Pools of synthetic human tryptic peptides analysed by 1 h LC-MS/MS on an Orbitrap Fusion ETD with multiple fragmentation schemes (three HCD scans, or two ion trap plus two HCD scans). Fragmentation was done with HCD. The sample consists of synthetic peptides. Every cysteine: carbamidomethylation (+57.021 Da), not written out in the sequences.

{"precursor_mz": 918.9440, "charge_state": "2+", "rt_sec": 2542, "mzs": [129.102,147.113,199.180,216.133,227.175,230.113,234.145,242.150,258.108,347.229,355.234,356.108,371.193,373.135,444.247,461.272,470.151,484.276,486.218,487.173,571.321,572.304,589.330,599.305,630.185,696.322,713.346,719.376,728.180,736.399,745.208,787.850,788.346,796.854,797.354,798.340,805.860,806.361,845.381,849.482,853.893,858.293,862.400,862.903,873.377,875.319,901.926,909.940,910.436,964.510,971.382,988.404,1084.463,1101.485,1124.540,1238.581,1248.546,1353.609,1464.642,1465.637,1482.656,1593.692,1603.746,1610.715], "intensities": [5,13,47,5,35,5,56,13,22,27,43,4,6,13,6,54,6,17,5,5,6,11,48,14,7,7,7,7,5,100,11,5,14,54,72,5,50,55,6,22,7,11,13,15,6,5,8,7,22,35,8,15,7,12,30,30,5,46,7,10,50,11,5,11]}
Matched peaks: 129.102 is y1-H2O, 147.113 is y1, 199.180 is a2, 216.133 is y2-H2O, 227.175 is b2, 230.113 is int QE-CO, 234.145 is y2, 242.150 is int LQ, 258.108 is int QE, 347.229 is y3, 355.234 is b3, 371.193 is int LQE, 373.135 is int QED, 444.247 is y4-NH3, 461.272 is y4, 484.276 is b4, 486.218 is int LQED, 571.321 is y5-H2O, 572.304 is y5-NH3, 589.330 is y5, 599.305 is b5, 696.322 is b6-NH3, 713.346 is b6, 719.376 is y6-NH3, 736.399 is y6, 796.854 is y13-H2O++, 797.354 is y13-H2O++ 13C, 805.860 is y13++, 806.361 is y13++ 13C, 845.381 is a7, 849.482 is y7, 853.893 is y14-NH3++, 862.400 is y14++, 862.903 is y14++ 13C, 873.377 is b7, 909.940 is prec-H2O++, 910.436 is prec-NH3++, 964.510 is y8, 971.382 is b8-NH3, 988.404 is b8, 1084.463 is b9-NH3, 1101.485 is b9, 1124.540 is y9, 1238.581 is y10, 1248.546 is b10, 1353.609 is y11, 1464.642 is y12-H2O, 1465.637 is y12-NH3, 1482.656 is y12, 1593.692 is y13-NH3, 1603.746 is b13, 1610.715 is y13
Candidate: LLQEDNCDIFQNLSK, confident
Mods: only the fixed ones
Molecular formula: C78H125N21O28S
Calculated mass: 1835.8724 Da
Error: +0.6 ppm
Measured neutral mass: 1835.873 Da